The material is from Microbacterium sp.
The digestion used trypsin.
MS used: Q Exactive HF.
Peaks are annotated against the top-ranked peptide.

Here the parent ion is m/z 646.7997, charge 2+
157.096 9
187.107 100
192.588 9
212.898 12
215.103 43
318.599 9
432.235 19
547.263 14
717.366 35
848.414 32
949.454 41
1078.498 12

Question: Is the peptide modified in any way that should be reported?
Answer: None.

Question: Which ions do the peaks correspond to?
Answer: {"432.235": "y3 +AWR", "547.263": "y4 +D", "717.366": "y6 +AV", "848.414": "y7 +M", "949.454": "y8 +T", "1078.498": "y9 +E", "215.103": "b2 +DV", "187.107": "a2"}

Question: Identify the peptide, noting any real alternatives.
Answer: DVETMAVDAWR
Estimated probability: 0.99

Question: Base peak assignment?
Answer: The peak at m/z 187.107 is the ion a2, which here means the first 2 residues (DV), charge 1+, minus CO.

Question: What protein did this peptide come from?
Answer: UDP-glucose 4-epimerase (galE, A0AAJ5SHB1, Microbacterium maritypicum), residues 317 to 327.

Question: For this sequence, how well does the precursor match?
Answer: The m/z calculates to 646.8006, so the error is -1.4 ppm.